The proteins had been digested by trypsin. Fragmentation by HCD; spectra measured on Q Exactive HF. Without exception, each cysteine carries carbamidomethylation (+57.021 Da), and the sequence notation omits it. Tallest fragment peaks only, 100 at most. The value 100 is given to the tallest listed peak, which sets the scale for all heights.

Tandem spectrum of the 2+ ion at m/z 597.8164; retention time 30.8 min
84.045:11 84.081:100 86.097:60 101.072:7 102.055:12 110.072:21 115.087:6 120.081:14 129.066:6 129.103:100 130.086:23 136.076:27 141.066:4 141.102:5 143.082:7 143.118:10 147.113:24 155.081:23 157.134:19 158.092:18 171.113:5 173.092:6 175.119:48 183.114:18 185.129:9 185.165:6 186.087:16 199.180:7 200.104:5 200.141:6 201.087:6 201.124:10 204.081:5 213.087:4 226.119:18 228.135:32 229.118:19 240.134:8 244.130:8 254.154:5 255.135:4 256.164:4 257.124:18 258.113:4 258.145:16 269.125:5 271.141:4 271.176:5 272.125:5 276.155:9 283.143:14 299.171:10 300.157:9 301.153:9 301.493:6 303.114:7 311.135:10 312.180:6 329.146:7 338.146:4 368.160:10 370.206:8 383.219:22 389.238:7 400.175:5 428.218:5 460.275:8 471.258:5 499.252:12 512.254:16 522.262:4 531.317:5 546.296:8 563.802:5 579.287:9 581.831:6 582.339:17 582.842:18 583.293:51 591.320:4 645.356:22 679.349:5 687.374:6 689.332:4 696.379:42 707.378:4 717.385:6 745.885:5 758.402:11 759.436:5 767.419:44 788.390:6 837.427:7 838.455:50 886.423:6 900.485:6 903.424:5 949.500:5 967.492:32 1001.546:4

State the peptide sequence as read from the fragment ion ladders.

The 2+ precursor at m/z 597.8164 corresponds to a neutral mass of 1193.618 Da.

Starting from water plus a proton (19.018), the y series reads from the C-terminus:
y1 175.119: +156.101 = R
y2 312.180: +137.061 = H
y3 383.219: +71.039 = A
y4 512.254: +129.035 = E
y5 583.293: +71.039 = A
y6 696.379: +113.086 = L/I
y7 767.419: +71.040 = A
y8 838.455: +71.036 = A
y9 967.492: +129.037 = E
From: last y ion; to: whole peptide (MH+); difference: 227.13 = maybe A + R, or L/I + N, or Q + V; order not shown

Take a proton (1.007) as the start and read the b series from the N-terminus:
b? 129.066: +128.059 = maybe Q, or A + G; order not shown
b? 228.135: +99.069 = V
b? 428.218: +200.083 = maybe A + E; order not shown
b? 499.252: +71.034 = A

Putting the steps together: [128.059]VEAALAEAHR. This is not a full sequence. L = Leu or Ile.

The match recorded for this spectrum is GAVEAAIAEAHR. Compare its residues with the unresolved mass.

Gap 128.059 -> GA (128.059)
Calculated mass 1193.615 Da; observed 1193.618 Da.

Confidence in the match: 0.99
Ions assigned:
immonium E-H2O 84.045
immonium L/I 86.097
a2 101.072
immonium E 102.055
immonium H 110.072
b2 129.066
y1-NH3 158.092
y1 175.119
a3 200.141
b3 228.135
int. AAI 256.164
int. EAA 272.125
int. AVE 300.157
y2 312.180
int. EAH 338.146
y3 383.219
b5 428.218
a6 471.258
b6 499.252
y4 512.254
y5 583.293
y6-NH3 679.349
y6 696.379
y7 767.419
y8 838.455
y9-H2O 949.500
y9 967.492